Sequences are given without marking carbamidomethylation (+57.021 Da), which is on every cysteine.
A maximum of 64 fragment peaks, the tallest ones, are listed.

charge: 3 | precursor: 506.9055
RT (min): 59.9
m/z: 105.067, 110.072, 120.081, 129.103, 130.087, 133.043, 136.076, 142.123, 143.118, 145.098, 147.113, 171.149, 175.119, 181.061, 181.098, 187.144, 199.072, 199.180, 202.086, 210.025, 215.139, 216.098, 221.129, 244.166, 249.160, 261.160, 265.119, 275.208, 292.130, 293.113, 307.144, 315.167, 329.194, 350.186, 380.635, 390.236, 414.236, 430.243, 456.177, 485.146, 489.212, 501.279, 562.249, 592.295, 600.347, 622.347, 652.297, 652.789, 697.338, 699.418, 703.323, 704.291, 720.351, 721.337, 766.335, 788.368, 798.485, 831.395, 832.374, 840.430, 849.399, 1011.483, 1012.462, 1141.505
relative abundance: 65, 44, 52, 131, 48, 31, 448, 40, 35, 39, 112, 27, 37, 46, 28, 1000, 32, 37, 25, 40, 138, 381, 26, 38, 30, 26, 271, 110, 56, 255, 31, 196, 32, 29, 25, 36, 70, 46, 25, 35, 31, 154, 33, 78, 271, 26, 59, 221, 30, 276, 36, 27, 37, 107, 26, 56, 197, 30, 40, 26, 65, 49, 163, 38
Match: TIYEYQESN[Deamidated]DKK (fairly high)
PTMs: deamidation on N9 | Theoretical neutral mass: 1517.6886 Da | Mass error: +4.0 ppm | Intensity explained: 56% | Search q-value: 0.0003 | Organism: Saccharomyces cerevisiae | Order taken from the database: T1-I2, S8-N9
Annotation: [(129.10, "y1-H2O"), (130.09, "y1-NH3"), (136.08, "immonium Y"), (147.11, "y1"), (187.14, "a2"), (215.14, "b2"), (265.12, "int(YE-CO)"), (275.21, "y2"), (292.13, "int(YQ)"), (293.11, "int(YE)"), (390.24, "y3"), (456.18, "int(YEY)"), (562.25, "y9-H2O++"), (592.30, "y5"), (652.30, "b5-H2O"), (652.79, "y10++"), (703.32, "y6-H2O"), (721.34, "y6"), (831.40, "y7-H2O"), (832.37, "y7-NH3"), (849.40, "y7"), (1012.46, "y8"), (1141.51, "y9")]

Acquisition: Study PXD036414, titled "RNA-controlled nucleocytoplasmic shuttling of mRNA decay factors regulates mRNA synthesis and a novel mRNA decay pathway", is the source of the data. Species sampled: Saccharomyces cerevisiae. The study asks how nucleocytoplasmic shuttling of the yeast mRNA decay factor Xrn1, imported by the karyopherin Kap120 through two nuclear localization sequences, controls mRNA synthesis and decay. Proteomics runs profile the interactome of FLAG-tagged Xrn1 purified from yeast. Conditions of this sample: treatment: anti-FLAG pull-down (bait Xrn1-FLAG); extract: SDS-PAGE in-gel tryptic digest. Peptides were generated by digestion with trypsin. Spectra were recorded on Q Exactive using HCD fragmentation.